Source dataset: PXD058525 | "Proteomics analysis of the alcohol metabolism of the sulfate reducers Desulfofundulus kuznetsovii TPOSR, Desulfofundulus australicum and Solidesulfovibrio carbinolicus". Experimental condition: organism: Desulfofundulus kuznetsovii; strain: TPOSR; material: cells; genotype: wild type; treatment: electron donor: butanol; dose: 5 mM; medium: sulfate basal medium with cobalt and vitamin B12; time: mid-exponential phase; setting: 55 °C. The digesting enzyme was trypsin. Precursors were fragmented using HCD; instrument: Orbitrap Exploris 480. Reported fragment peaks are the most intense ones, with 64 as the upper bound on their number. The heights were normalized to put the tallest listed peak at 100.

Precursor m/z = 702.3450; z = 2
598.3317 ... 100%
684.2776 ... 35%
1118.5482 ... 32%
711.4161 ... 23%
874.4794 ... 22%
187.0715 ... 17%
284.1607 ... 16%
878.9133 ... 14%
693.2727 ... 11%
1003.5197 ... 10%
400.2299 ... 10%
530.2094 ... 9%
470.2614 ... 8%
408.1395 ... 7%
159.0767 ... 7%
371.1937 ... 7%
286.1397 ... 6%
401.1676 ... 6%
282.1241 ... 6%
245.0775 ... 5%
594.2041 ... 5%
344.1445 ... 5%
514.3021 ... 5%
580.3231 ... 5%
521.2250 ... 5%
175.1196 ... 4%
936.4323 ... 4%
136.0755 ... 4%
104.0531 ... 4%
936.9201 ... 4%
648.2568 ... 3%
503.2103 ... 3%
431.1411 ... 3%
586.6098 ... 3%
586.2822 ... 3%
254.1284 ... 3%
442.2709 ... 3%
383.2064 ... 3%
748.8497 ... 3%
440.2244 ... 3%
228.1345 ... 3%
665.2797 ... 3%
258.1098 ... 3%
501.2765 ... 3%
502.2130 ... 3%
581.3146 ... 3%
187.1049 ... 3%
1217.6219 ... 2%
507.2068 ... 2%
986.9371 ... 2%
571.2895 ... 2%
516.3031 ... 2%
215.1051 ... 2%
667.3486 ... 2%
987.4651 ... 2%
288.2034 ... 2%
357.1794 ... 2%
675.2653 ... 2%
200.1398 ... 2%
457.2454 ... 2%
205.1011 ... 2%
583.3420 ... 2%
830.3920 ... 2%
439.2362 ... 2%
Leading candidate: DAVDEYIPTPQR
Estimated confidence: 99%
Could also be: none in contention
Monoisotopic mass: 1402.6729 Da; Error: +1.8 ppm; Termini: one end was not made by the enzyme
What each peak is:
136.08 → Imm-Y
159.08 → a2
175.12 → y1
187.07 → b2
245.08 → int. DE
286.14 → b3
344.14 → int. VDE
383.21 → y3-17
400.23 → y3
401.17 → b4
408.14 → int. DEY
501.28 → y4
502.21 → a5
507.21 → int. VDEY
521.23 → int. DEYI
530.21 → b5
580.32 → y5-18
598.33 → y5
665.28 → a6
675.27 → b6-18
693.27 → b6
711.42 → y6
874.48 → y7
1003.52 → y8
1118.55 → y9
1217.62 → y10